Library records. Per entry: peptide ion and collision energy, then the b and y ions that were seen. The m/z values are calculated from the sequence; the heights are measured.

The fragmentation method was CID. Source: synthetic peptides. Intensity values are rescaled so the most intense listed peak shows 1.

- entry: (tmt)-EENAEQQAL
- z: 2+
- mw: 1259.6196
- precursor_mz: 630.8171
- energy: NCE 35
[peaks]
331.198 | 0.20 y3 / 459.256 | 0.40 y4 / 588.299 | 0.40 y5
602.298 | 0.40 b3 / 673.335 | 0.40 b4 / 802.378 | 1.00 b5
930.437 | 0.80 b6 / 1058.495 | 0.40 b7

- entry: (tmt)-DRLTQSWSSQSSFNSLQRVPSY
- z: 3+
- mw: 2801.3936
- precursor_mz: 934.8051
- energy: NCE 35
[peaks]
269.113 | 0.01 y2 / 345.197 | 0.14 b1 / 366.166 | 0.13 y3
422.248 | 0.01 b5++ / 465.234 | 0.06 y4 / 465.764 | 0.02 b6++
475.259 | 0.01 y8++ / 501.298 | 0.03 b2 / 532.280 | 0.01 y9++
558.804 | 0.09 b7++ / 602.320 | 0.09 b8++ / 614.382 | 0.02 b3
621.336 | 0.14 y5 / 645.836 | 0.08 b9++ / 649.330 | 0.02 y11++
692.846 | 0.02 y12++ / 709.865 | 0.27 b10++ / 715.430 | 0.04 b4
749.394 | 0.12 y6 / 753.381 | 0.30 b11++ / 756.876 | 0.01 y13++
796.897 | 0.24 b12++ / 800.392 | 0.05 y14++ / 843.489 | 0.09 b5
843.908 | 0.34 y15++ / 862.478 | 0.13 y7 / 870.431 | 0.24 b13++
949.510 | 0.13 y8 / 970.969 | 0.07 b15++ / 1027.511 | 0.10 b16++
1044.493 | 0.02 y18++ / 1063.553 | 0.20 y9 / 1091.540 | 0.17 b17++
1116.600 | 0.08 b7 / 1151.559 | 0.03 y20++ / 1169.590 | 0.50 b18++
1203.632 | 0.05 b8 / 1210.621 | 0.29 y10 / 1219.125 | 1.00 b19++
1229.609 | 0.28 y21++ / 1267.651 | 0.01 b20++ / 1290.664 | 0.03 b9
1297.654 | 0.13 y11 / 1311.167 | 0.01 b21++ / 1384.686 | 0.14 y12
1418.723 | 0.02 b10 / 1505.755 | 0.01 b11 / 1512.744 | 0.02 y13
1592.787 | 0.01 b12 / 1599.776 | 0.03 y14 / 1686.808 | 0.03 y15

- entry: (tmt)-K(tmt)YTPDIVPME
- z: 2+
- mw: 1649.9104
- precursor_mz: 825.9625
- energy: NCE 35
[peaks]
279.101 | 0.02 y2 / 376.154 | 0.24 y3 / 475.222 | 0.03 y4
587.428 | 0.02 b1 / 588.855 | 0.42 b6++ / 638.389 | 1.00 b7++
686.916 | 0.09 b8++ / 750.491 | 0.01 b2 / 752.436 | 0.09 b9++
800.386 | 0.02 y7 / 851.539 | 0.05 b3 / 1063.619 | 0.05 b5
1064.497 | 0.02 y9 / 1176.703 | 0.08 b6 / 1275.771 | 0.67 b7

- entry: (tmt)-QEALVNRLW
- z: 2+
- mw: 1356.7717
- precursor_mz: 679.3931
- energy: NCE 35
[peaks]
205.097 | 0.02 y1 / 318.181 | 0.03 y2 / 358.229 | 0.16 b1
474.282 | 0.03 y3 / 487.271 | 0.33 b2 / 520.806 | 1.00 b7++
558.308 | 0.22 b3 / 577.348 | 0.23 b8++ / 588.325 | 0.10 y4
671.393 | 0.37 b4 / 687.394 | 0.08 y5 / 770.461 | 0.35 b5
800.478 | 0.11 y6 / 871.515 | 0.40 y7 / 884.504 | 0.11 b6
1000.557 | 0.25 y8 / 1153.689 | 0.01 b8

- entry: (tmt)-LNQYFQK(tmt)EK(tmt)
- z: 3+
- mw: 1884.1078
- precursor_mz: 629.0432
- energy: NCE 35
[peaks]
188.642 | 0.02 y1++ / 343.254 | 0.17 b1 / 376.276 | 0.37 y1
431.792 | 0.10 y3++ / 457.297 | 0.13 b2 / 495.821 | 0.10 y4++
505.318 | 0.21 y2 / 569.355 | 0.27 y5++ / 585.356 | 0.20 b3
650.887 | 0.28 y6++ / 690.906 | 0.27 b7++ / 714.916 | 0.18 y7++
748.419 | 0.18 b4 / 755.427 | 0.55 b8++ / 771.938 | 1.00 y8++
862.576 | 0.11 y3 / 895.488 | 0.10 b5 / 990.635 | 0.06 y4
1023.546 | 0.08 b6 / 1137.703 | 0.06 y5 / 1300.767 | 0.02 y6

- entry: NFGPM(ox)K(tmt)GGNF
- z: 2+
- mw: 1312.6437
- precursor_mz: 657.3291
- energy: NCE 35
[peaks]
262.119 | 0.04 b2 / 280.129 | 0.02 y2 / 319.140 | 0.02 b3
376.219 | 0.02 y5++ / 394.172 | 0.04 y4 / 416.193 | 0.02 b4
449.736 | 0.02 y6++ / 460.747 | 0.09 b6++ / 489.257 | 0.04 b7++
498.263 | 0.31 y7++ / 517.768 | 0.07 b8++ / 526.773 | 1.00 y8++
563.228 | 0.02 b5 / 574.790 | 0.59 b9++ / 600.308 | 0.19 y9++
751.430 | 0.08 y5 / 898.465 | 0.02 y6 / 920.486 | 0.08 b6
977.508 | 0.01 b7 / 995.518 | 0.09 y7 / 1034.529 | 0.02 b8
1052.540 | 0.13 y8

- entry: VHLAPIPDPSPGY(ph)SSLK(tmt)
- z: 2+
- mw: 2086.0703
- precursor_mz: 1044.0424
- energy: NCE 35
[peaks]
350.219 | 0.20 b3 / 376.276 | 0.35 y1 / 421.256 | 0.16 b4
422.240 | 0.04 b8++ / 470.766 | 0.01 b9++ / 489.360 | 0.05 y2
514.282 | 0.02 b10++ / 518.309 | 0.04 b5 / 562.809 | 0.03 b11++
574.284 | 0.05 y8++ / 576.392 | 0.03 y3 / 591.319 | 0.02 b12++
622.810 | 0.07 y9++ / 631.393 | 0.28 b6 / 663.424 | 0.03 y4
680.323 | 0.02 y10++ / 712.834 | 0.03 b13++ / 728.445 | 0.16 b7
756.350 | 0.05 b14++ / 785.392 | 0.06 y12++ / 799.866 | 0.08 b15++
833.918 | 0.12 y13++ / 843.472 | 0.67 b8 / 856.408 | 0.06 b16++
869.437 | 0.21 y14++ / 906.453 | 0.08 y5 / 925.979 | 0.08 y15++
940.525 | 0.05 b9 / 963.475 | 0.27 y6 / 1027.557 | 0.79 b10
1060.528 | 0.16 y7 / 1124.610 | 0.04 b11 / 1147.560 | 0.07 y8
1181.631 | 0.01 b12 / 1244.613 | 1.00 y9 / 1359.640 | 0.11 y10
1424.661 | 0.02 b13 / 1456.692 | 0.43 y11 / 1511.693 | 0.03 b14
1569.776 | 0.04 y12 / 1598.725 | 0.06 b15 / 1666.829 | 0.13 y13
1711.809 | 0.07 b16 / 1737.866 | 0.02 y14

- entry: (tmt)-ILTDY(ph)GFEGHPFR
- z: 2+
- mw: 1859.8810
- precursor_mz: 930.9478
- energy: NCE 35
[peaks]
343.254 | 0.38 b1 / 419.240 | 0.42 y3 / 445.219 | 0.02 y7++
456.338 | 0.31 b2 / 473.730 | 0.06 y8++ / 556.299 | 0.15 y4
557.386 | 0.24 b3 / 595.245 | 0.04 y9++ / 613.320 | 0.79 y5
672.413 | 1.00 b4 / 721.831 | 0.04 b10++ / 742.363 | 0.19 y6
759.824 | 0.08 y12++ / 770.358 | 0.02 b11++ / 843.892 | 0.19 b12++
889.432 | 0.24 y7 / 915.443 | 0.32 b5 / 946.453 | 0.13 y8
972.464 | 0.07 b6 / 1119.532 | 0.09 b7 / 1189.483 | 0.94 y9
1248.575 | 0.44 b8 / 1304.510 | 0.14 y10 / 1305.597 | 0.17 b9
1405.557 | 0.41 y11 / 1442.656 | 0.40 b10 / 1518.641 | 0.34 y12
1686.777 | 0.13 b12

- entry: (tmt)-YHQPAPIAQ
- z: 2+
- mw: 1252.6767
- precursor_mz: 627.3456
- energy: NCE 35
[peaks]
218.114 | 0.05 y2 / 378.206 | 0.02 b4++ / 393.234 | 0.02 b1
413.724 | 0.29 b5++ / 428.250 | 0.31 y4 / 462.250 | 0.11 b6++
499.287 | 0.02 y5 / 518.792 | 0.40 b7++ / 530.292 | 0.13 b2
554.311 | 1.00 b8++ / 596.340 | 0.26 y6 / 658.351 | 0.29 b3
724.399 | 0.03 y7 / 755.404 | 0.01 b4 / 826.441 | 0.52 b5
1036.578 | 0.03 b7 / 1107.615 | 0.05 b8

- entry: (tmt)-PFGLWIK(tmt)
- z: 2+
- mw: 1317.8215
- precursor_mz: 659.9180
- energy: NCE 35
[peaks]
327.223 | 0.01 b1 / 376.276 | 1.00 y1 / 474.291 | 0.40 b2
489.360 | 0.76 y2 / 531.313 | 0.64 b3 / 644.397 | 0.91 b4
675.439 | 0.99 y3 / 788.523 | 0.32 y4 / 830.476 | 0.80 b5
845.545 | 0.74 y5 / 943.560 | 0.63 b6 / 992.613 | 0.27 y6